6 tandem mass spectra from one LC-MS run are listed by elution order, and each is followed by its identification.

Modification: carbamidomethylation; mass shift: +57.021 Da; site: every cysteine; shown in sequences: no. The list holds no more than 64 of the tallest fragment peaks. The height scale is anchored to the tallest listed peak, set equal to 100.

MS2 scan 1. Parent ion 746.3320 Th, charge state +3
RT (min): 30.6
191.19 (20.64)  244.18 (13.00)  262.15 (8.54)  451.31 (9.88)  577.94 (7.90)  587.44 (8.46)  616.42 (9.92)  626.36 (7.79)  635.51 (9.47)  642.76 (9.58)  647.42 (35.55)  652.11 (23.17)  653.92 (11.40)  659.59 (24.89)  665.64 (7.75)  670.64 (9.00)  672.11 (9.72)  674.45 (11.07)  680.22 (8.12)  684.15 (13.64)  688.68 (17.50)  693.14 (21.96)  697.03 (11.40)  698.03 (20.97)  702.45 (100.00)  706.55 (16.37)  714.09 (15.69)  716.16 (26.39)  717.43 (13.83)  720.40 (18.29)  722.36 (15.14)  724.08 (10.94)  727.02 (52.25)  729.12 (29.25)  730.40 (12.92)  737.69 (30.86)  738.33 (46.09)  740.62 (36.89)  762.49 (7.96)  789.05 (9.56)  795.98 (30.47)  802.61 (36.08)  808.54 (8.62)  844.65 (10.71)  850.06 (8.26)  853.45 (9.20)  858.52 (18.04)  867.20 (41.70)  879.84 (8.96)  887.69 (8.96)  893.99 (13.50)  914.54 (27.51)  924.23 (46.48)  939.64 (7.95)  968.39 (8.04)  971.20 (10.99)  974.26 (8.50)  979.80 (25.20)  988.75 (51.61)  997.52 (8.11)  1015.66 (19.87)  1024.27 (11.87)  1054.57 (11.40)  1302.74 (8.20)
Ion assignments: [(191.19, "y2"), (262.15, "y3"), (587.44, "b12^2"), (616.42, "b18^3 or y6-18"), (652.11, "b13^2"), (659.59, "b19^3"), (702.45, "b14^2"), (738.33, "b15^2"), (740.62, "precursor-18^3"), (802.61, "b16^2"), (867.20, "b17^2"), (914.54, "b9"), (924.23, "b18^2"), (988.75, "b19^2"), (997.52, "b10-18"), (1015.66, "b10"), (1024.27, "b20^2"), (1302.74, "b13")]
Peptide call: KASKNAENATTGETAEENEAGD [99%]

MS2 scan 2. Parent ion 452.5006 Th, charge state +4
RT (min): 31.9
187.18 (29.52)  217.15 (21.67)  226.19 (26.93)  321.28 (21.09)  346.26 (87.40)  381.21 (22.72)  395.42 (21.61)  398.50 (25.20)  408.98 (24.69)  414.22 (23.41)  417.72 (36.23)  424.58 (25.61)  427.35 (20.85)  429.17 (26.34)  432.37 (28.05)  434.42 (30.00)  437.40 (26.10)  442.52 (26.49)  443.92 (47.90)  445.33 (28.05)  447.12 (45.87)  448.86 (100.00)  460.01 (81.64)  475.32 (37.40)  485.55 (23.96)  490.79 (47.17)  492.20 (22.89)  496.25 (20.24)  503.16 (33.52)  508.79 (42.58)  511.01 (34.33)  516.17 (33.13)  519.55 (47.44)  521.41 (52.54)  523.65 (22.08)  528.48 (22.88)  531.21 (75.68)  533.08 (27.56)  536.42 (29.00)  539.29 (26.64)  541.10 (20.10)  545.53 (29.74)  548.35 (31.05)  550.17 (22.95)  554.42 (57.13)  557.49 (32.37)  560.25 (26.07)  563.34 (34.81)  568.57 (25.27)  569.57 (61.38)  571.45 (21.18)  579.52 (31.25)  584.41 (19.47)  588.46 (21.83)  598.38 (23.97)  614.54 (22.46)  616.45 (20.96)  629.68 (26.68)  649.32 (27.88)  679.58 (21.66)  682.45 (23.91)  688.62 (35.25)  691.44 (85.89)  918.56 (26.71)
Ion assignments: [(217.15, "b2 or y2-17"), (321.28, "y3"), (414.22, "b4-18"), (432.37, "b4"), (434.42, "y4"), (445.33, "b8^2"), (460.01, "y9^2"), (521.41, "y5"), (531.21, "y15^3"), (554.42, "b16^3"), (569.57, "y16^3"), (649.32, "y6"), (688.62, "y13^2"), (918.56, "y9")]
Peptide call: TDSKESLKPATKSLSSK [99%]

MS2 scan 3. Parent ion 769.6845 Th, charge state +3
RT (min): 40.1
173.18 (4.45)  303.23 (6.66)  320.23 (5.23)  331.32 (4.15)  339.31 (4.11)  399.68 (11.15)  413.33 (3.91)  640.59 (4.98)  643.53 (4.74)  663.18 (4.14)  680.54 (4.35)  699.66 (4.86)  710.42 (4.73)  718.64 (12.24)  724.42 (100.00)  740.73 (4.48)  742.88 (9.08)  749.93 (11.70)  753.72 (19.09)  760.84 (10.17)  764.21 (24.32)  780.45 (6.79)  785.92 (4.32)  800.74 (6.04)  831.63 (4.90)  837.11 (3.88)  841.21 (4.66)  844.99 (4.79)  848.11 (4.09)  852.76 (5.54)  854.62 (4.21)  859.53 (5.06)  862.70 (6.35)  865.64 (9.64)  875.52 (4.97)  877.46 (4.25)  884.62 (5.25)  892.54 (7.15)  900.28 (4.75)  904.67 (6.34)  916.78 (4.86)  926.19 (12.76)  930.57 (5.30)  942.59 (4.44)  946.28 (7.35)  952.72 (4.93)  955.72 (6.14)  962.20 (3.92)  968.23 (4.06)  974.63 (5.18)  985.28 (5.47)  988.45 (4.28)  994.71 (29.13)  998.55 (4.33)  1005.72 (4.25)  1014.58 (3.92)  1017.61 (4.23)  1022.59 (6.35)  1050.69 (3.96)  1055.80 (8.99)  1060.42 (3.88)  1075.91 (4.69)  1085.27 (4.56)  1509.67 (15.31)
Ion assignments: [(303.23, "b2-17"), (320.23, "b2"), (399.68, "y6^2"), (643.53, "y10^2"), (865.64, "a7"), (875.52, "b7-18"), (994.71, "y16^2"), (998.55, "b16^2"), (1022.59, "b8"), (1509.67, "b12")]
Peptide call: YRPAYELENEEDERNSRH [90%]

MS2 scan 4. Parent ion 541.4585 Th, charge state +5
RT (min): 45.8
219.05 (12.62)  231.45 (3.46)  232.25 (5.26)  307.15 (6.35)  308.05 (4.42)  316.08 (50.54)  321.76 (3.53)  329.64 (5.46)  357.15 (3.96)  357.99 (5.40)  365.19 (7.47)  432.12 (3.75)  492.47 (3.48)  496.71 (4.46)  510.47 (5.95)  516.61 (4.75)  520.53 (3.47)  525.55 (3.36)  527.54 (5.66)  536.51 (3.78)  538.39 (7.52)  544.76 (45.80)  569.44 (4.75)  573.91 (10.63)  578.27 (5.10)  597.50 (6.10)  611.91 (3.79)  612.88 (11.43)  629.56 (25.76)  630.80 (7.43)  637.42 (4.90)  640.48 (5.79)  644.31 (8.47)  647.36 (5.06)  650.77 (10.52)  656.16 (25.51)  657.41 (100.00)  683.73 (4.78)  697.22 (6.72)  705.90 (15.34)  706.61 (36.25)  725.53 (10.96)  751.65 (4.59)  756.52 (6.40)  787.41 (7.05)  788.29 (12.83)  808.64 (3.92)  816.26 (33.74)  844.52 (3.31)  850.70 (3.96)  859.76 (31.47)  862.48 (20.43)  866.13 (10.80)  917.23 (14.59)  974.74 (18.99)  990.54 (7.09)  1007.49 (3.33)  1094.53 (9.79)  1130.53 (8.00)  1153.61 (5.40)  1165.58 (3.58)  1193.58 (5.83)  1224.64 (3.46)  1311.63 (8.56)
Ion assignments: [(544.76, "y15^3"), (612.88, "y11^2"), (637.42, "y6-17"), (644.31, "y18-18^3 or y18-17^3"), (656.16, "y12^2"), (657.41, "b6"), (705.90, "y13^2"), (725.53, "y7"), (756.52, "b7"), (787.41, "y14^2"), (816.26, "y15^2"), (844.52, "y8-18"), (859.76, "y16^2"), (862.48, "y8"), (917.23, "y17^2"), (974.74, "y18^2"), (990.54, "y9"), (1130.53, "b11"), (1153.61, "y10"), (1224.64, "y11"), (1311.63, "y12")]
Peptide call: SGRENIVDDSGYVSAYKHAGTYDAK [99%]

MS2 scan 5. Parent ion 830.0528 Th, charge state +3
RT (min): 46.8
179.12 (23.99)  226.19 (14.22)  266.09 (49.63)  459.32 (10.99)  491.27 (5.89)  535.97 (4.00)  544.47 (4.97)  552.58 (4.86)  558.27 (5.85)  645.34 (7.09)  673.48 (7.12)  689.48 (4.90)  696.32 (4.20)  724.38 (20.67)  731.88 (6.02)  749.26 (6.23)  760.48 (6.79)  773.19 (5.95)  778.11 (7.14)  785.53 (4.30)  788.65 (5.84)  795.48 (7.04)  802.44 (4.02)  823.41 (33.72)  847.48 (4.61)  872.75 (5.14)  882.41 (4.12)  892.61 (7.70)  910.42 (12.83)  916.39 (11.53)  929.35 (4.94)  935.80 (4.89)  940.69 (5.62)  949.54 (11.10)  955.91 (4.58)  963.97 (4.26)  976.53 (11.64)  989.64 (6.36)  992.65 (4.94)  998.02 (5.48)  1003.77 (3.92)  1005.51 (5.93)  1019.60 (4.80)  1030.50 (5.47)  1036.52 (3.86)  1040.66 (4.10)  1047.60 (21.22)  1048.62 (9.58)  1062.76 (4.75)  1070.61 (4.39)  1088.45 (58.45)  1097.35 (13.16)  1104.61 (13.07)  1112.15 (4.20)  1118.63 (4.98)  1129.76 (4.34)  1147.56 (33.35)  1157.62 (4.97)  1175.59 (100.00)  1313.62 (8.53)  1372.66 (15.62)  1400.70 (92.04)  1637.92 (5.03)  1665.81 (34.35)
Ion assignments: [(179.12, "y1"), (226.19, "b2-18"), (266.09, "y2"), (673.48, "b6"), (760.48, "b7"), (823.41, "y7"), (847.48, "b8"), (976.53, "b9"), (998.02, "b20^2"), (1019.60, "a10"), (1030.50, "b10-17"), (1047.60, "b10"), (1048.62, "b10+i"), (1062.76, "b21^2"), (1070.61, "y10-18"), (1088.45, "y10"), (1104.61, "b11"), (1112.15, "b22^2"), (1157.62, "b12-18"), (1175.59, "b12"), (1313.62, "y12"), (1400.70, "b14"), (1665.81, "b17")]
Peptide call: SRTLSQSSEAGAPQPPAPTMEVSC [99%]

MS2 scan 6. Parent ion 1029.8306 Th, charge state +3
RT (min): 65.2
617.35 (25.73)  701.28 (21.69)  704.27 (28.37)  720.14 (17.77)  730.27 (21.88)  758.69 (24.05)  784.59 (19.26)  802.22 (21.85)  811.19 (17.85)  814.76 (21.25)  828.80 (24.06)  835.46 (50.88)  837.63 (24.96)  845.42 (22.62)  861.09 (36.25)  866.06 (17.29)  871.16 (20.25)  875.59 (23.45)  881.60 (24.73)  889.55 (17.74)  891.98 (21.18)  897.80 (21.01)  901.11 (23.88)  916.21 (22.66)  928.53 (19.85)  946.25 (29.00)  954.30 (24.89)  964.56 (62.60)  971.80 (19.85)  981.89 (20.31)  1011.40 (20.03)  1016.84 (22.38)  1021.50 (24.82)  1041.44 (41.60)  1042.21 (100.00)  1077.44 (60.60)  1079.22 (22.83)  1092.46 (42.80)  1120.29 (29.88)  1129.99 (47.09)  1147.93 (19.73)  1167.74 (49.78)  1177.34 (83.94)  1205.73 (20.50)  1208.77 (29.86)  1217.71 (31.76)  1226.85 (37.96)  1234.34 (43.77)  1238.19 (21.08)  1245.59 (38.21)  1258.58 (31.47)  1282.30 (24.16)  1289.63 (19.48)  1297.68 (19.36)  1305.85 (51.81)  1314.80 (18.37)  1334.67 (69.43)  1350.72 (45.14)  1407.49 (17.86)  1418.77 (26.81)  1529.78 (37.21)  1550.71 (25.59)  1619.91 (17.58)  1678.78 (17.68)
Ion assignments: [(617.35, "y7"), (704.27, "y8"), (835.46, "y9"), (871.16, "y28^3"), (889.55, "y18^2"), (964.56, "y10"), (1077.44, "y11"), (1177.34, "y25^2"), (1208.77, "y12"), (1226.85, "y26^2"), (1305.85, "y28^2"), (1350.72, "y14"), (1550.71, "y16"), (1678.78, "y17")]
Peptide call: ASDFGGTVDTGSAGSVKSIAAMLEMSSIGGGAR [90%]

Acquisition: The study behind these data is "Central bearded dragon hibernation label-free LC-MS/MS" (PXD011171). Organism(s): Pogona vitticeps. Proteolysis: trypsin. For these measurements the instrument was Orbitrap Fusion Lumos. The fragment scans are low resolution (about ±0.5 m/z).